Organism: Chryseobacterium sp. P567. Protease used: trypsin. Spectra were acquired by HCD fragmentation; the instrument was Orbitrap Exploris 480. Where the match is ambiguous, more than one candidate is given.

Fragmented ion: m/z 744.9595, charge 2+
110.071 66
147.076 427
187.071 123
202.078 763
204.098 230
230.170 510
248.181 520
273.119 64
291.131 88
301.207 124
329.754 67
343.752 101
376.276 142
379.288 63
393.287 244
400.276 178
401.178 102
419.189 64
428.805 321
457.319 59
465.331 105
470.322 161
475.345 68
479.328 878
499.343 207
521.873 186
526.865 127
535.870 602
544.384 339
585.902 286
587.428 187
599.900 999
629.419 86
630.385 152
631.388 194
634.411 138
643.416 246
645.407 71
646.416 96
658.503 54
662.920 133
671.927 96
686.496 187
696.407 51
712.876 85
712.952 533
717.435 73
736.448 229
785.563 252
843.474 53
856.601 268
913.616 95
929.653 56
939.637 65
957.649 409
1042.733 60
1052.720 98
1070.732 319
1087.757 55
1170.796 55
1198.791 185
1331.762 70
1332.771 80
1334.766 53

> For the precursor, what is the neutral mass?
Neutral mass = 2 × (m/z − 1.00728) = 1487.904 Da.

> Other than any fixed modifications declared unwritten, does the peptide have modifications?
Yes: a TMT 6/10/11-plex tag on the N-terminus and a TMT 6/10/11-plex tag on K1.

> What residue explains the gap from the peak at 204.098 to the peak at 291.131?
A residue mass of 87.032, that of serine (S), matches the observed gap of 87.033.

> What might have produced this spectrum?
(tmt)-K(tmt)VVATLQSGQ
Probability correct: 0.99

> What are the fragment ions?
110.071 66 ?
147.076 427 y1
187.071 123 y2-NH3
202.078 763 ?
204.098 230 y2
230.170 510 cleaved tag
248.181 520 ?
273.119 64 y3-H2O
291.131 88 y3
301.207 124 ?
329.754 67 ?
343.752 101 ?
376.276 142 ?
379.288 63 ?
393.287 244 ?
400.276 178 ?
401.178 102 y4-H2O
419.189 64 y4
428.805 321 ?
457.319 59 ?
465.331 105 ?
470.322 161 b5-H2O 2+
475.345 68 ?
479.328 878 b5 2+
499.343 207 ?
521.873 186 ?
526.865 127 b6-H2O 2+
535.870 602 b6 2+
544.384 339 ?
585.902 286 ?
587.428 187 b1
599.900 999 b7 2+
629.419 86 ?
630.385 152 ?
631.388 194 ?
634.411 138 b8-H2O 2+
643.416 246 b8 2+
645.407 71 ?
646.416 96 ?
658.503 54 a2
662.920 133 b9-H2O 2+
671.927 96 b9 2+
686.496 187 b2
696.407 51 ?
712.876 85 ?
712.952 533 ?
717.435 73 ?
736.448 229 prec-NH3 2+
785.563 252 b3
843.474 53 ?
856.601 268 b4
913.616 95 ?
929.653 56 a5
939.637 65 b5-H2O
957.649 409 b5
1042.733 60 a6
1052.720 98 b6-H2O
1070.732 319 b6
1087.757 55 ?
1170.796 55 a7
1198.791 185 b7
1331.762 70 ?
1332.771 80 ?
1334.766 53 ?

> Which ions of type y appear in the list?
y1, y2, y3 and y4.